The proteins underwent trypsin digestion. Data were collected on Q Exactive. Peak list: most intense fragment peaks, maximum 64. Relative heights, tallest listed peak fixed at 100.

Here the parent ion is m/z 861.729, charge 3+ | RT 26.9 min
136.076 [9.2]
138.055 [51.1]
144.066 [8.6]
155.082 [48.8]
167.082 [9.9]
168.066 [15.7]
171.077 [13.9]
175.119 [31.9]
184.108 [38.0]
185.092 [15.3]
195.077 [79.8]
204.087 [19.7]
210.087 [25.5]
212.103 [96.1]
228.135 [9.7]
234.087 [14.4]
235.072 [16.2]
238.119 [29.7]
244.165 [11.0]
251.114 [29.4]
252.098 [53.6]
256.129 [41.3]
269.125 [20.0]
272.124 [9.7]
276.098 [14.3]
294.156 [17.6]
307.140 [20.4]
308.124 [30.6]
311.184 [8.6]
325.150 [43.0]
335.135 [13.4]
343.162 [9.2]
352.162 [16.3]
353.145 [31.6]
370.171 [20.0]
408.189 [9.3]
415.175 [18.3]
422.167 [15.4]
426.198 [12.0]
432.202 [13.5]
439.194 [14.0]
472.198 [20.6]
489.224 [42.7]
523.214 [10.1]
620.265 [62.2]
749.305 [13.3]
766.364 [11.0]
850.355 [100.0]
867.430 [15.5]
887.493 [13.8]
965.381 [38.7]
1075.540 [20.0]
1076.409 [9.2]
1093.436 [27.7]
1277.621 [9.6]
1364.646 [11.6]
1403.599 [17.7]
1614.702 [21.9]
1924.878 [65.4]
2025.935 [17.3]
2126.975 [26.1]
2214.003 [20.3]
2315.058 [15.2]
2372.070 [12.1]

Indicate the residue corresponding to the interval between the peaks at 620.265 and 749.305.
They sit 129.040 apart, and that matches glutamate (E) (residue mass 129.043).

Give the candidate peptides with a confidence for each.
#1 NPGTSTTPGRPNPGGVQDTEMGPC[+57.0215]R, 0.99

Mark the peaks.
y1 +R = 175.119 | y3 +PC[+57.0215] = 432.202 | y4 +G = 489.224 | y5 +M = 620.265 | y6 +E = 749.305 | y7 +T = 850.355 | y8 +D = 965.381 | y9 +Q = 1093.436 | y13 = 1403.599 | y15 +PN = 1614.702 | y18 +PGR = 1924.878 | y19 +T = 2025.935 | y20 +T = 2126.975 | y21 +S = 2214.003 | y22 +T = 2315.058 | y23 +G = 2372.070 | b2 +NP = 212.103 | b3 +G = 269.125 | b4 +T = 370.171 | b13 = 1277.621 | y3-NH3 = 415.175 | y4-NH3 = 472.198 | y9-NH3 = 1076.409 | b2-NH3 = 195.077 | b3-H2O = 251.114 | b3-NH3 = 252.098 | b4-H2O = 352.162 | b4-NH3 = 353.145 | b5-H2O = 439.194 | a2 = 184.108 | PG internal = 155.082 | VQ internal = 228.135 | PGT-H2O internal = 238.119 | PGT internal = 256.129 | PGR internal = 311.184 | VQD internal = 343.162

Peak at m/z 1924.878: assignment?
At m/z 1924.878 the ion is y18, which denotes the last 18 residues (PGRPNPGGVQDTEMGPCR), charge 1+.